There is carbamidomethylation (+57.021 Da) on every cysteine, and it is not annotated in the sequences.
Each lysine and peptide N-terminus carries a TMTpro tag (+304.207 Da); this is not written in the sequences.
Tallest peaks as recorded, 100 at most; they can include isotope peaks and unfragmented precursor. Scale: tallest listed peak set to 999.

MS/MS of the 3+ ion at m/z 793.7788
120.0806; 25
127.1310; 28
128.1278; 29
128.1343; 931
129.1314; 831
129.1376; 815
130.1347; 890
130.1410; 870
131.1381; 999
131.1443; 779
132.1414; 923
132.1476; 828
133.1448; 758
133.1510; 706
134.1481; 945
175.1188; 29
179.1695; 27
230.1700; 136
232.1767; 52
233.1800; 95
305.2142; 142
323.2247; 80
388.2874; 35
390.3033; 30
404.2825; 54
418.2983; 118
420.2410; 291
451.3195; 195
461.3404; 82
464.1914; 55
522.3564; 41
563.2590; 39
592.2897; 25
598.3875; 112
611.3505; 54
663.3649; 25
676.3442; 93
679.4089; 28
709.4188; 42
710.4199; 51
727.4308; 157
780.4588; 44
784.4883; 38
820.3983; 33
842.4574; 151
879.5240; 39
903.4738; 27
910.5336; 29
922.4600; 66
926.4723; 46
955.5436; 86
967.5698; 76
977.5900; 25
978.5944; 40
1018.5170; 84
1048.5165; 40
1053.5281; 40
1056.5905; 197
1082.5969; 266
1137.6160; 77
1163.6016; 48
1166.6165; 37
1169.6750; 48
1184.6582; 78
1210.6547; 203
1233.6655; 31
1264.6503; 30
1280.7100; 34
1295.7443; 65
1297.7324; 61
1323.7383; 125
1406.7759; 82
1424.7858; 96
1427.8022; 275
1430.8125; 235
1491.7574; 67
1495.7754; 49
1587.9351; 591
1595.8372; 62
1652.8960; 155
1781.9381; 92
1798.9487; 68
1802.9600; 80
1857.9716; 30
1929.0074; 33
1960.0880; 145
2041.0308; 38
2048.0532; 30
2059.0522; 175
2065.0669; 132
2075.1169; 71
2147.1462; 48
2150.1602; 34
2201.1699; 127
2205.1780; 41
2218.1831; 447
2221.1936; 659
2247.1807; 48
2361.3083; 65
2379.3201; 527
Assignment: N[Deamidated]KDDQITLDEFK (confidence 99%)
Mods: deamidation on N1 | Calculated monoisotopic mass: 2378.3151 Da | Precursor error: -0.2 ppm | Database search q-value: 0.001 | Protein's organism: Rattus norvegicus | Observed mass: 2378.315 Da
Fragment assignments:
| m/z | ion |
|---|---|
| 451.3195 | y1+ |
| 598.3875 | y2+ |
| 727.4308 | y3+ |
| 842.4574 | y4+ |
| 955.5436 | y5+ |
| 1056.5905 | y6+ |
| 1169.6750 | y7+ |
| 1297.7324 | y8+ |
| 1960.0880 | y11+ |
| 420.2410 | b1+ |
| 967.5698 | b3+ |
| 1082.5969 | b4+ |
| 1210.6547 | b5+ |
| 1323.7383 | b6+ |
| 1424.7858 | b7+ |
| 1652.8960 | b9+ |
| 1781.9381 | b10+ |
| 1929.0074 | b11+ |
| 709.4188 | y3-H2O+ |
| 1280.7100 | y8-NH3+ |
| 1406.7759 | b7-H2O+ |
| 1295.7443 | a6+ |
| 2379.3201 | prec+ |
| 663.3649 | internal KDD |
| 120.0806 | immonium F |
| 305.2142 | tag ion |
| 127.1310 | tag reporter |
| 128.1278 | tag reporter |
| 128.1343 | tag reporter |
| 129.1314 | tag reporter |
| 129.1376 | tag reporter |
| 130.1347 | tag reporter |
| 130.1410 | tag reporter |
| 131.1381 | tag reporter |
| 131.1443 | tag reporter |
| 132.1414 | tag reporter |
| 132.1476 | tag reporter |
| 133.1448 | tag reporter |
| 133.1510 | tag reporter |
| 134.1481 | tag reporter |

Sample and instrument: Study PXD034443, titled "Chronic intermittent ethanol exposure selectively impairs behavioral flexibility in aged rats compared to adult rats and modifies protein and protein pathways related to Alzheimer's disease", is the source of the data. The sample is from Rattus norvegicus. Experimental condition: material: hippocampus; time: aged (70 weeks old at start); tmt mix: ethanol gavage and water gavage rats; fraction: 20. Proteolysis was carried out with trypsin. Acquisition instrument: Q Exactive HF.